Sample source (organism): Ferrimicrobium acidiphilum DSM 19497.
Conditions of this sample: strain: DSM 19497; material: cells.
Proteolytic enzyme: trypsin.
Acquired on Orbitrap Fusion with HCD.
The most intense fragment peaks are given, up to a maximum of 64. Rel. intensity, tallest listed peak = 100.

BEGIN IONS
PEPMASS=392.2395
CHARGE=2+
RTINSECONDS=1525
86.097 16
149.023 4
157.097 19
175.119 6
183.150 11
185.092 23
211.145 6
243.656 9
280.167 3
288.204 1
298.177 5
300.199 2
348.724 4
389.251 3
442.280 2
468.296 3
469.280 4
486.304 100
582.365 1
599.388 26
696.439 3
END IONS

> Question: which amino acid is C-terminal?
The residue is arginine (R).

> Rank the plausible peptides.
{"SPLPTLR": "99%"}

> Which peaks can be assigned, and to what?
| m/z | ion |
|---|---|
| 486.304 | y4 |
| 599.388 | y5 |
| 185.092 | b2 |
| 157.097 | a2 |
| 86.097 | imm. L/I |
| 183.150 | internal PL-28 |
| 243.656 | y4^2 |
| 211.145 | internal PL |
| 175.119 | y1 |
| 298.177 | b3 |
| 469.280 | y4-17 |
| 348.724 | y6^2 |
| 389.251 | y3 |
| 280.167 | b3-18 |
| 468.296 | y4-18 |
| 696.439 | y6 |
| 300.199 | y5^2 |
| 582.365 | y5-17 |
| 288.204 | y2 |

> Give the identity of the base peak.
You are looking at y4 at m/z 486.304, which corresponds to the last 4 residues (PTLR), charge 1+.

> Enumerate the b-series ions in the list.
b2 and b3.

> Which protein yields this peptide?
D-alanyl-D-alanine carboxypeptidase DacA (dacA, A0A0D8FVN9), residues 69 to 75.

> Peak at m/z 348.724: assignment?
m/z 348.724, ion y6^2, the last 6 residues (PLPTLR), charge 2+.